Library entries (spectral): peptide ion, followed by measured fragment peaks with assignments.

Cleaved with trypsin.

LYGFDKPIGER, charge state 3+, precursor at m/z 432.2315
90.706, 2
91.054, 2
98.984, 66
101.064, 2
101.071, 5
102.055, 9 (Imm-E)
106.032, 11
110.071, 14
111.117, 2
118.850, 2
119.049, 3
120.081, 78 (Imm-F)
121.715, 2
129.102, 91
130.087, 8
133.086, 11
136.076, 100 (Imm-Y)
143.118, 19 (internal IG-CO)
147.113, 15
150.231, 2
158.093, 5 (y1-NH3)
171.113, 3 (internal IG)
173.129, 21
175.119, 19 (y1)
175.468, 2
177.101, 17 (internal GF-CO)
181.097, 3 (y3++)
183.148, 3
184.416, 2
184.433, 2
201.123, 11
205.097, 5 (internal GF)
208.953, 10
209.091, 3
210.950, 8
222.354, 2
226.118, 17
244.129, 12 (internal DK)
249.160, 32 (a2)
257.161, 3
258.144, 10
267.111, 2
277.155, 3 (b2)
319.111, 5
320.119, 3
320.918, 2
345.096, 3
361.184, 3 (y3)
377.002, 2
400.193, 3
420.358, 2
474.267, 4 (y4)
485.344, 8
499.265, 2
571.320, 76 (y5)
578.238, 10
604.137, 3
691.318, 4
693.328, 2
699.409, 10 (y6)
700.401, 3
773.419, 2
814.434, 10 (y7)
1317.063, 3
Posterior probability: 99%

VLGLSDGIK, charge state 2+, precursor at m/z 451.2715
70.065, 13
72.081, 90 (Imm-V)
74.060, 5
75.055, 1
84.044, 3
84.081, 6 (Imm-K-NH3)
86.096, 100 (Imm-L/I)
87.055, 2
88.039, 2 (Imm-D)
92.423, 2
98.984, 1
110.071, 6
120.081, 16
129.102, 6 (y1-H2O)
130.086, 4 (y1-NH3)
141.102, 2
143.118, 3 (internal LG-CO)
147.113, 11 (y1)
156.102, 1
162.091, 2
169.133, 14
171.112, 2 (internal LG)
175.119, 3
183.111, 1 (internal LS-H2O)
185.165, 65 (a2)
197.129, 5
199.181, 2
201.123, 19 (internal LS)
207.113, 8
213.159, 11 (b2)
223.155, 1
227.176, 2
229.118, 4
235.108, 2
260.197, 2 (y2)
270.181, 4 (b3)
288.201, 1
317.218, 12 (y3)
333.191, 1
380.187, 1
412.182, 1
430.194, 3
432.247, 3 (y4)
441.232, 1
457.289, 2
472.288, 20
493.274, 3
515.282, 1
519.276, 8 (y5)
543.274, 2
571.365, 1
586.332, 2
632.354, 1
668.410, 9
689.383, 31 (y7)
802.464, 4 (y8)
Posterior probability: 99%